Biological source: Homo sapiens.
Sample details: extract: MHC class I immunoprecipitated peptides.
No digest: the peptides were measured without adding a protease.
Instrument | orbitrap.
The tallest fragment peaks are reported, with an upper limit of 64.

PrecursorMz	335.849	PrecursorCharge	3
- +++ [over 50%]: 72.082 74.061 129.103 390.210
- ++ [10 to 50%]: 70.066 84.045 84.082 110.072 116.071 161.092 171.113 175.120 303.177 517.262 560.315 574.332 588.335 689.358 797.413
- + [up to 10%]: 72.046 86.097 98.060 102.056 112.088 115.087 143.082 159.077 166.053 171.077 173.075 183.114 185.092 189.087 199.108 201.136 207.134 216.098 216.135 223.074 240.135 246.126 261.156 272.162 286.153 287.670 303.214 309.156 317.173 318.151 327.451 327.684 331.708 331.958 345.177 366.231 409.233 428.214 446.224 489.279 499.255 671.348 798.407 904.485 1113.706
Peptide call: TSKEAVSQR [confident]
PTMs: none
Intensity explained: 60%
From protein: AP-2 complex subunit alpha-2 (AP2A2, O94973)
Position in protein: 922-930
Order not fixed by the main ion series: none
Peaks accounted for:
- immonium V, 72.08
- a1, 74.06
- immonium E-H2O, 84.05
- immonium K-NH3, 84.08
- immonium E, 102.06
- immonium R-NH3, 112.09
- a2, 161.09
- b2-H2O, 171.08
- AV internal, 171.11
- y1, 175.12
- b2, 189.09
- SQ internal, 216.10
- SK internal, 216.14
- y2-NH3, 286.15
- y2, 303.18
- SKE internal, 345.18
- y3, 390.21
- y7++, 409.23
- b4-H2O, 428.21
- b4, 446.22
- y4, 489.28
- b5-H2O, 499.26
- b5, 517.26
- y5, 560.32
- y6-H2O, 671.35
- y6, 689.36
- y8, 904.49